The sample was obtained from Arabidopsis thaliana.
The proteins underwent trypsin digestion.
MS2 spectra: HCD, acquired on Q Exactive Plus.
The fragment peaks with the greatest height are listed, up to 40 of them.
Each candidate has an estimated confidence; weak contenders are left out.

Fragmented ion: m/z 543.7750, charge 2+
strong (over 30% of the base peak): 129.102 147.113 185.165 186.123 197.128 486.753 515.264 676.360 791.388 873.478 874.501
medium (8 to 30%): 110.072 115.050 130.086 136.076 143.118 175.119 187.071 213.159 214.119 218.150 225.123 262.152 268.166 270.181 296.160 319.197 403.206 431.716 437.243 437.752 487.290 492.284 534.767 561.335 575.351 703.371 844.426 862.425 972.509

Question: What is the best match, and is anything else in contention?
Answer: {"(-17.03)-QLADDK(+114.04)TAK": "confident"}

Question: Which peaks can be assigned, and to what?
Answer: y1 (147.113), y2 (218.150), y3 (319.197), y4 (561.335), y5 (676.360), y6 (791.388), y7 (862.425), y7^2 (431.716), b2 (225.123), b3 (296.160), y1-18 (129.102), y1-17 (130.086), a2 (197.128), a3 (268.166), precursor-18^2 (534.767)

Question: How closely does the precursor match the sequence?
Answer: Since the calculated m/z is 543.7749, the error works out to +0.1 ppm.

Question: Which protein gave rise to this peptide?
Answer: Ubiquitin-NEDD8-like protein RUB2 (RUB2, Q8RUC6), residues 125 to 133; number of other genes with the same peptide: 2.

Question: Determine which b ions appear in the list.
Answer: b2 and b3.